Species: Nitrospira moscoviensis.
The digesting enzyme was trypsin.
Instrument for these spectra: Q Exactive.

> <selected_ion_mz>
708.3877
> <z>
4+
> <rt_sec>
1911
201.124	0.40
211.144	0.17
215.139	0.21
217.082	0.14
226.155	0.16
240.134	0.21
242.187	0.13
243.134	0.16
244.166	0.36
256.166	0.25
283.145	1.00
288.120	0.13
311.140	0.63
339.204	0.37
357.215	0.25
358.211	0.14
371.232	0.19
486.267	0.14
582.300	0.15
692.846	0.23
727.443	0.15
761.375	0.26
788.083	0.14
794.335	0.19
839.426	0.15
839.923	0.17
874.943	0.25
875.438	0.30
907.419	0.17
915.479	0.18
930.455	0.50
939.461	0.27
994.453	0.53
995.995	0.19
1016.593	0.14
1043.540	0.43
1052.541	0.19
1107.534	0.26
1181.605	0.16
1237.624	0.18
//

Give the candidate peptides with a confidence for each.
#1 GVVTIKELLEAGVHFGHQTNRWNPK - confident, 99%

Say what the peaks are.
internal VT = 201.124, internal TI = 215.139, y2-H2O = 226.155, internal IK = 242.187, internal EL = 243.134, y2 = 244.166, b3 = 256.166, b4-H2O = 339.204, b4 = 357.215, y3 = 358.211, internal IKE = 371.232, y9-NH3++ = 582.300, y11++ = 692.846, b7 = 727.443, y12++ = 761.375, y14++ = 839.426, y14++ isotope = 839.923, y15++ = 874.943, y15++ isotope = 875.438, y7 = 915.479, y16-H2O++ = 930.455, y16++ = 939.461, y17++ = 995.995, y8 = 1043.540, y18++ = 1052.541, y10 = 1237.624

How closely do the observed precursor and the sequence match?
Referenced to the computed m/z of 708.3832, the error is +6.3 ppm.